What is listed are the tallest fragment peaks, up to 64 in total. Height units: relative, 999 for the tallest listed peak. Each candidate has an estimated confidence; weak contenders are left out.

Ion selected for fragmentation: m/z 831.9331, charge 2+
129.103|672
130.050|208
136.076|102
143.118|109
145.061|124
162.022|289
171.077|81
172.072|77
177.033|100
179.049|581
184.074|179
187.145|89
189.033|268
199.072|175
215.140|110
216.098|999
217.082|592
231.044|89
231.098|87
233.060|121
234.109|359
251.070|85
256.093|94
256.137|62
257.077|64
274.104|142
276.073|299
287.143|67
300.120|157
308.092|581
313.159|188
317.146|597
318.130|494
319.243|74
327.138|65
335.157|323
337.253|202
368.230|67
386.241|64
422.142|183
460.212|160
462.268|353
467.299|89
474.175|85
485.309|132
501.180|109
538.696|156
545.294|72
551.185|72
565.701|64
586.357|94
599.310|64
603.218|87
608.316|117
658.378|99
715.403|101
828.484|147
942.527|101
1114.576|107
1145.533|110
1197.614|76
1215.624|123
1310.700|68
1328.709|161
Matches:
#1 GIKSVTELNGDTITNT - 99%
Error: +2.7 ppm | Backbone bonds with an ion: 10 of 15 | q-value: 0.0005 | From protein: Fatty acid-binding protein, liver (Fabp1, P12710) | Organism: Mus musculus | Measured neutral mass: 1661.852 Da | Residues whose order the peaks leave open: G1-S4, G10-D11, N15-T16
Ions assigned: 234.109 y2, 335.157 y3, 386.241 b4, 485.309 b5, 586.357 b6, 715.403 b7, 828.484 b8, 942.527 b9, 1114.576 b11, 1215.624 b12, 608.316 b12 2+, 1328.709 b13, 216.098 y2-H2O, 217.082 y2-NH3, 317.146 y3-H2O, 318.130 y3-NH3, 368.230 b4-H2O, 467.299 b5-H2O, 1197.614 b12-H2O, 599.310 b12-H2O 2+, 1310.700 b13-H2O, 143.118 a2, 172.072 NG internal, 187.145 TI-CO internal, 215.140 TI internal, 231.098 TE internal, 256.093 GDT-H2O internal, 274.104 GDT internal

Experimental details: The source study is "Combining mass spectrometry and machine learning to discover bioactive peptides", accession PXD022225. The sample comes from Mus musculus. Sample conditions: material: liver; strain: C57BL/KS; genotype: Lepr db/+; health: lean control; time: age 15 weeks. Protease treatment was omitted before the peptides were measured. MS/MS fragmentation: HCD.